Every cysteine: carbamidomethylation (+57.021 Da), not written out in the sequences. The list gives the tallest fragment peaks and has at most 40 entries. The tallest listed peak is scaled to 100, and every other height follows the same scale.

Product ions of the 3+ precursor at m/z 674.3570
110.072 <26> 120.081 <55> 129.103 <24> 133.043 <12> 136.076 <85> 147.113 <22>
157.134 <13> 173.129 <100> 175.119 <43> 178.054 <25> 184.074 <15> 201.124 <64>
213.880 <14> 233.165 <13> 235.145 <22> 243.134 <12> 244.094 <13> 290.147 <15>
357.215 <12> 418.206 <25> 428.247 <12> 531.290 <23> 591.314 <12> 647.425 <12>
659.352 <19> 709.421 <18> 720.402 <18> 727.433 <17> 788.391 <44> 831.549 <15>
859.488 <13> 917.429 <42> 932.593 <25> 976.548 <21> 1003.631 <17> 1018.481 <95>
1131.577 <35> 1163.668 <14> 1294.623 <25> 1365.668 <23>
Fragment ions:
a2 173.129
y8 1018.481
Y immonium 136.076
b2 201.124
y6 788.391
y1 175.119
y7 917.429
y9 1131.577
y3 418.206
y10 1294.623
y4 531.290
y11 1365.668
y5 659.352
b8-H2O 709.421
b8 727.433
y2 290.147
internal QD 244.094
internal VSGL 357.215
Candidates, best first:
1. TVVSGLVAYITEEQLQDR (very strong)
Mods: none | Calculated monoisotopic mass: 2020.0477 Da | Precursor error: +0.7 ppm | Intensity explained: 63% | Bond coverage: 12 of 17 | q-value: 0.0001 | From protein: Tyrosine--tRNA ligase, cytoplasmic (yars1, Q6TGS6) | Protein positions: 402-419 | Observed mass: 2020.049 Da | Residues the ladder does not order: T1-V2, V3-V7

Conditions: Sample source (organism): Danio rerio. The sample: material: gastrointestinal tract. Cleavage enzyme: trypsin. Run on Q Exactive HF, fragmented with HCD.